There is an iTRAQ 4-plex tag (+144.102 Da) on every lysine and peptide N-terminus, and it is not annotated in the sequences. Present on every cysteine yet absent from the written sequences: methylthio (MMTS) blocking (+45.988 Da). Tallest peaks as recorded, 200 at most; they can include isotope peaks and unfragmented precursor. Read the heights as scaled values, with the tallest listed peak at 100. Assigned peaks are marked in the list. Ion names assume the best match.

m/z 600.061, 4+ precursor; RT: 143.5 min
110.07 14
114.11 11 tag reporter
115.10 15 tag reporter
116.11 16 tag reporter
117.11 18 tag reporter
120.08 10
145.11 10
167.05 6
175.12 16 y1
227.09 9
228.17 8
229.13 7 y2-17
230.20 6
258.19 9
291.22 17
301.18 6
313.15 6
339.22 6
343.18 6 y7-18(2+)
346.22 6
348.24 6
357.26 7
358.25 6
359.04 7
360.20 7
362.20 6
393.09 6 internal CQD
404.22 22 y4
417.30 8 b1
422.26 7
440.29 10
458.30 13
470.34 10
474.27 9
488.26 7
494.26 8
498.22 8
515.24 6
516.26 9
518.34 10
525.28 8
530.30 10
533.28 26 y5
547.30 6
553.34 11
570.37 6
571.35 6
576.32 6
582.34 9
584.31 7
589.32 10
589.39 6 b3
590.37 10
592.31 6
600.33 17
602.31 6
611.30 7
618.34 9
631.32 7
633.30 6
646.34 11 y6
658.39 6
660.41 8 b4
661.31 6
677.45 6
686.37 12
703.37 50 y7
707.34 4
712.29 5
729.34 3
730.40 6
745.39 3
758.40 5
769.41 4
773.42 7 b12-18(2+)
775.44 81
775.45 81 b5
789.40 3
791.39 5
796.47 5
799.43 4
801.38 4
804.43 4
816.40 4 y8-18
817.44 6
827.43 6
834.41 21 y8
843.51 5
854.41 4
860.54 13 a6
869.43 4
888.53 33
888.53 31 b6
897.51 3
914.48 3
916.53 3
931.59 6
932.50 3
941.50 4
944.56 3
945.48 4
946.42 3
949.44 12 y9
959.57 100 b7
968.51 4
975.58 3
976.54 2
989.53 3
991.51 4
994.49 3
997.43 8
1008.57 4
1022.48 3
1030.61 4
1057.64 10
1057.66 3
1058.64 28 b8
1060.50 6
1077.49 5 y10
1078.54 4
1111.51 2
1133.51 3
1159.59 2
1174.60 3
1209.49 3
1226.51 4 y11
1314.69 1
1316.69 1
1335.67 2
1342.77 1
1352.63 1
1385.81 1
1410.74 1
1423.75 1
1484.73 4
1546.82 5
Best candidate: KTAADLAVICQDMGLEGTAR (0.99)
Chemical formula: C94[13C]6H173N27[15N]2O32S3
Calculated mass: 2396.2106 Da
Matched intensity: 41%
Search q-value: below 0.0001
Observed mass: 2396.215 Da
Order not shown by the fragments: T2-A3, G17-A19

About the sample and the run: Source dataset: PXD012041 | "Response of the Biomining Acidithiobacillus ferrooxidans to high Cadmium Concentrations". The sample was taken from Acidithiobacillus ferrooxidans ATCC 53993. The proteins had been digested by trypsin. The measurements were made on TripleTOF 5600.